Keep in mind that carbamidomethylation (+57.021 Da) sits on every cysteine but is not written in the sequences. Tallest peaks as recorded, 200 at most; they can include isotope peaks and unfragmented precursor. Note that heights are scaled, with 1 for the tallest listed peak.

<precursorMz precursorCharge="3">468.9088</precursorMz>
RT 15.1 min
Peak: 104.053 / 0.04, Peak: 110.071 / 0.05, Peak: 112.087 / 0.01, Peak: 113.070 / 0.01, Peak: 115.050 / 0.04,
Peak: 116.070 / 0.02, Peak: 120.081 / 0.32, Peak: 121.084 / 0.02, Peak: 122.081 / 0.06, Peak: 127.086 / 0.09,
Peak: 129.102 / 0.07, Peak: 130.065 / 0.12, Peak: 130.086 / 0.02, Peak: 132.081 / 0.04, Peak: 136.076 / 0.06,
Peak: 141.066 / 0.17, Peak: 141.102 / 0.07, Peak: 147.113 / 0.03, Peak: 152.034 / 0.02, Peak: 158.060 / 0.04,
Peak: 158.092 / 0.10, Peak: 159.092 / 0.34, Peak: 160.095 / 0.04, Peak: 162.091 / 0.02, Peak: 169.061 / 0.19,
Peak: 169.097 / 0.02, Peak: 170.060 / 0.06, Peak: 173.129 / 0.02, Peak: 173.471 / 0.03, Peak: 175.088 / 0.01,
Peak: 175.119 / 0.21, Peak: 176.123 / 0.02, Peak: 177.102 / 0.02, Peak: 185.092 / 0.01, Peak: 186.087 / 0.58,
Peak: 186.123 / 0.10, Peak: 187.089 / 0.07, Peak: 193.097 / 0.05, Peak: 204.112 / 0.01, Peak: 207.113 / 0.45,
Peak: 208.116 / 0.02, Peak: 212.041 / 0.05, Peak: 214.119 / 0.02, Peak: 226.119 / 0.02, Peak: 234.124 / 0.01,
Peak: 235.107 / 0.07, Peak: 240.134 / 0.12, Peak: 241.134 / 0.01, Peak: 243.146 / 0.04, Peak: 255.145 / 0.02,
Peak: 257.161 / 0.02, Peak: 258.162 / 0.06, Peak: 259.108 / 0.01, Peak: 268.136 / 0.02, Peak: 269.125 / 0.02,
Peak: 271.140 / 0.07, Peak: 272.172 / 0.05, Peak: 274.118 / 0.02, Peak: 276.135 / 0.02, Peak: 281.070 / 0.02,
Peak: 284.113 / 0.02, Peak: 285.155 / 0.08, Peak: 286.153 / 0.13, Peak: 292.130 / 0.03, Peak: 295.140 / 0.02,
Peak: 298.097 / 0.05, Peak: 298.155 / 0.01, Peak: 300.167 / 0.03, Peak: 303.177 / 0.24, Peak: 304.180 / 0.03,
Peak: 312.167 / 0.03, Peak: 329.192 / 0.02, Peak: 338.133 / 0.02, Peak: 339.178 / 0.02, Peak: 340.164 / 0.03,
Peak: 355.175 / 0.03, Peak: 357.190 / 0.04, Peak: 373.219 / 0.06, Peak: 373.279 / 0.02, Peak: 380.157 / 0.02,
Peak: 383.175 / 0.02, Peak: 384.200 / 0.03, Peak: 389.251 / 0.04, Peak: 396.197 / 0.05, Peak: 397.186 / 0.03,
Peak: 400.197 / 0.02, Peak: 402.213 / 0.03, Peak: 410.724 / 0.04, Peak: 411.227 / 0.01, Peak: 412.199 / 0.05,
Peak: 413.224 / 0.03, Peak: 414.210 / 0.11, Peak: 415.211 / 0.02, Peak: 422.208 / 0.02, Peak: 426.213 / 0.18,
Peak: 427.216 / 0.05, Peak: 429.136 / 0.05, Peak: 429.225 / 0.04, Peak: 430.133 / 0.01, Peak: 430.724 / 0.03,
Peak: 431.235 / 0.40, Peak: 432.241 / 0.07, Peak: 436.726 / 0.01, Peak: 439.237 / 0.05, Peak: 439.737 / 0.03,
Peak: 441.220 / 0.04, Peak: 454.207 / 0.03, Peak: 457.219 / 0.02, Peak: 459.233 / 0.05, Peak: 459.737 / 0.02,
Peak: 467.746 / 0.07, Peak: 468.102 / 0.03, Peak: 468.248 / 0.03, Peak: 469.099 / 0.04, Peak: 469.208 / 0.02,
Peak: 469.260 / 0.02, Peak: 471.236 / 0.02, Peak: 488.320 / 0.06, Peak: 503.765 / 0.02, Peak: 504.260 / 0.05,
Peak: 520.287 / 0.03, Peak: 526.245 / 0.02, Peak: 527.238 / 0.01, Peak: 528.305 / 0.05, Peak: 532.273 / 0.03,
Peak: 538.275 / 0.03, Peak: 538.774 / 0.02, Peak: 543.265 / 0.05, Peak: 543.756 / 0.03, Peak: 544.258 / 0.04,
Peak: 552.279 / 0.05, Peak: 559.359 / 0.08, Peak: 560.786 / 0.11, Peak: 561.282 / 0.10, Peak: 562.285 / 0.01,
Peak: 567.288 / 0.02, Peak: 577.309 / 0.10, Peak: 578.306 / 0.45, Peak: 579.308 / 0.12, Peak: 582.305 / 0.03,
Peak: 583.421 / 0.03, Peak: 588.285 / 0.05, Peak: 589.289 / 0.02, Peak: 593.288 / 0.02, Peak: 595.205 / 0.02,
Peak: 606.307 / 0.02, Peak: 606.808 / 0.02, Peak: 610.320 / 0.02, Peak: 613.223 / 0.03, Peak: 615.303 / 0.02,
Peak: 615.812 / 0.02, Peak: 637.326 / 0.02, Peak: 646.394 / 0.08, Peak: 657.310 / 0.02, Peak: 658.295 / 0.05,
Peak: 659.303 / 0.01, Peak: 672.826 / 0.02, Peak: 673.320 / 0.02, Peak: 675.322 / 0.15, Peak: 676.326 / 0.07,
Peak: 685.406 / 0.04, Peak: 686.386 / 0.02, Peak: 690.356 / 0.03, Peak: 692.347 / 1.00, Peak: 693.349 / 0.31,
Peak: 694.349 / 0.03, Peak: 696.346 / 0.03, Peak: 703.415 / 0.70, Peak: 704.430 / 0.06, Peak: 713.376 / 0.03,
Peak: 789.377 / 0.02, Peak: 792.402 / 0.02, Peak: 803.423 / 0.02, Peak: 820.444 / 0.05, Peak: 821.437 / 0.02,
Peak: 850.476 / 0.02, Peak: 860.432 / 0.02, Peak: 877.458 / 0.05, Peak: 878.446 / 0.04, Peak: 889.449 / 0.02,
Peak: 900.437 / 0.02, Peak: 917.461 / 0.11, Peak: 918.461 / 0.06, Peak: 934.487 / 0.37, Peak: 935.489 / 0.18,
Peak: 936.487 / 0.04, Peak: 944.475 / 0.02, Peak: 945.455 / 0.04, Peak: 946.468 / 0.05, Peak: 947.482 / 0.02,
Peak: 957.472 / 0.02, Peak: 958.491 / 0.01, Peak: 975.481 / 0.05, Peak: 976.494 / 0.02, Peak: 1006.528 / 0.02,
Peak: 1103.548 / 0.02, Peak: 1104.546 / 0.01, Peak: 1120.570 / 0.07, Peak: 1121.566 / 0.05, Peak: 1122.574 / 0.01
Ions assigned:
y1 +R	175.12
y2 +Q	303.18
y3 +Q	431.24
y4 +F	578.31
y5 +N	692.35
y6 +K[+114.0429]	934.49
y7 +W	1120.57
y7++	560.79
y8++ +V	610.32
b2 +AN	186.09
b3 +V	285.16
b4 +W	471.24
b5 +K[+114.0429]	713.38
b5++	357.19
b6++ +N	414.21
y2-NH3	286.15
y3-H2O	413.22
y5-NH3	675.32
y6-NH3	917.46
y6-NH3++	459.23
y7-NH3	1103.55
b2-NH3	169.06
b4-NH3	454.21
b5-NH3	696.35
b8-NH3++	543.27
a2	158.09
a3	257.16
int NV-CO	186.12
int NV	214.12
int FQ	276.14
int NVW	400.20
int WK[+114.0429]	429.23
int K[+114.0429]NF	504.26
imm R-NH3	112.09
imm F	120.08
imm W	159.09
imm F isotope	121.08
imm W isotope	160.10
y1 isotope	176.12
b2 isotope	187.09
y2 isotope	304.18
y3 isotope	432.24
y6-NH3++ isotope	459.74
y4 isotope	579.31
y5-NH3 isotope	676.33
y5 isotope	693.35
y5 2nd isotope	694.35
y6-NH3 isotope	918.46
y6 isotope	935.49
y6 2nd isotope	936.49
y7-NH3 isotope	1104.55
y7 isotope	1121.57
y7 2nd isotope	1122.57
Match: ANVWK[+114.0429]NFQQR (prob. 0.99)
Precursor mass error: -0.9 ppm; Matched intensity: 52%; Cleavages seen: 8 of 9; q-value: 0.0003; Neutral mass: 1403.705 Da; Residues the ladder does not order: A1-N2
Looks chimeric with: SFGSAVLTR [z=2] - b2 235.11, b3 292.13, y3 389.25, y4 488.32, y5 559.36, y7 703.42, y8 850.48

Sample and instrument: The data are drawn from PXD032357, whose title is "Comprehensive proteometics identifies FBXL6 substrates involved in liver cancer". organism=Mus musculus. Sample conditions: material: liver tissue; health: normal tissue. Proteolysis was carried out with trypsin. Spectra were recorded on Orbitrap Fusion using HCD fragmentation.